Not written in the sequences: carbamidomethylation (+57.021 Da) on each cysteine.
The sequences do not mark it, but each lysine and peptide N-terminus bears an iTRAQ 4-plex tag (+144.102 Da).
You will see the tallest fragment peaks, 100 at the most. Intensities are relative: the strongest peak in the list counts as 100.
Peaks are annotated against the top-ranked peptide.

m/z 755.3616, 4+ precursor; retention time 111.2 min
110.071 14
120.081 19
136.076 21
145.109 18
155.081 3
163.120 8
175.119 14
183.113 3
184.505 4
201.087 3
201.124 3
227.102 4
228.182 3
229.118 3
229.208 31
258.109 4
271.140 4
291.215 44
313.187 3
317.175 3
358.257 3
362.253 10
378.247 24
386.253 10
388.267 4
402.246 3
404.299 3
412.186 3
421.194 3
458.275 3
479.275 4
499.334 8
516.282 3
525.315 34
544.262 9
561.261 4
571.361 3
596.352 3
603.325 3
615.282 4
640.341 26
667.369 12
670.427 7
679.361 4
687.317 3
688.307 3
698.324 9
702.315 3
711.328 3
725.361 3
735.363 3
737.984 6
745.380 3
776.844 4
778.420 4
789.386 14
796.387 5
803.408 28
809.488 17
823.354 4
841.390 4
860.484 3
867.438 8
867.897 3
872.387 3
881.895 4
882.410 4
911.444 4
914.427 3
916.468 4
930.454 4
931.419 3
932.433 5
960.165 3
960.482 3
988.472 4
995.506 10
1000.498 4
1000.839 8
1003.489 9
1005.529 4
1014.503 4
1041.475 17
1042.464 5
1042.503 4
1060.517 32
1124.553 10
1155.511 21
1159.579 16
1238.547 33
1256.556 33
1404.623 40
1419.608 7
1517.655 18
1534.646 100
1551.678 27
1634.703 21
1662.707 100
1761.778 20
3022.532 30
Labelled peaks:
y1: 291.215
y2: 378.247
y3: 525.315
y4: 640.341
y5: 803.408
y7: 1003.489
y8: 1060.517
y9: 1159.579
y11^2+: 679.361
b3: 402.246
b4: 516.282
b5: 603.325
y6-18: 914.427
y8-18: 1042.503
b11-17: 1238.547
b15-17^2+: 872.387
int(GAE): 258.109
imm(H): 110.071
imm(F): 120.081
imm(Y): 136.076
cleaved tag: 145.109
Peptide matches:
1) GTVNSANHDNTYDQVVVGAEYDFSK, secure, 99%
Modified residues: only the fixed ones | Calculated monoisotopic mass: 3017.4246 Da | Mass error: -2.4 ppm | Explained intensity: 30% | Backbone bonds with an ion: 12 of 24 | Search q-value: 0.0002 | Neutral mass: 3017.417 Da | Stretches of unproven order: G1-V3, A6-Q14, A19-E20

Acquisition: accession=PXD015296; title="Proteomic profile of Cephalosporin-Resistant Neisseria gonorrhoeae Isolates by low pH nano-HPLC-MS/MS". Biological source: Neisseria gonorrhoeae. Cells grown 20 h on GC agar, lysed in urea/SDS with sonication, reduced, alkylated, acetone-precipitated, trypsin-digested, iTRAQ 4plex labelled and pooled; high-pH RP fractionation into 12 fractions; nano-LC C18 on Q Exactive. Conditions of this sample: material: cells; medium: GC agar; time: 20 h growth; extract: whole-cell lysate, tryptic peptides; itraq channels: reference strain ATCC 49226 (114) and three cephalosporin-resistant clinical isolates (115, 116, 117). The protein sample was treated with trypsin for digestion. MS used: Q Exactive.